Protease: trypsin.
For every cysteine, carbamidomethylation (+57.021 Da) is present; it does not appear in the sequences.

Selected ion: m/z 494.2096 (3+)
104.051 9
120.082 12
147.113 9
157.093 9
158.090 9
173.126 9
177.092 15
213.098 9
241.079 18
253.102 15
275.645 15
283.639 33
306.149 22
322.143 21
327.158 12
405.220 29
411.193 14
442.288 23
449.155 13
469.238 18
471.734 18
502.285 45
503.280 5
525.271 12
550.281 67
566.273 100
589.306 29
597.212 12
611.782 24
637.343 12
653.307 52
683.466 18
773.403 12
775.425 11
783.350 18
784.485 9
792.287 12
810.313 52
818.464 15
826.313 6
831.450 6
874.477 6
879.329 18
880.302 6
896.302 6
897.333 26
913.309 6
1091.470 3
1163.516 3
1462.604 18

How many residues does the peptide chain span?
Peptide length = 12 residues.

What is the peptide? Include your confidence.
EEMDHSVSPFM(+15.99)R
P(correct): 99%

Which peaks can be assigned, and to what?
mz,ion
104.05,immonium M
120.08,immonium F
158.09,y1-NH3
241.08,b2-H2O
283.64,y4 2+
322.14,y2
327.16,y5 2+
405.22,y3-CH4SO
411.19,y7-H2O 2+
469.24,y3
566.27,y4
589.31,y5-CH4SO
611.78,y10 2+
653.31,y5
810.31,b7-H2O
897.33,b8-H2O
1091.47,y9

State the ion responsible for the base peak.
m/z 566.273 corresponds to y4, i.e. the last 4 residues (PFMR), charge 1+.

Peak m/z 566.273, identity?
That peak, m/z 566.273, is y4: the last 4 residues (PFMR), charge 1+.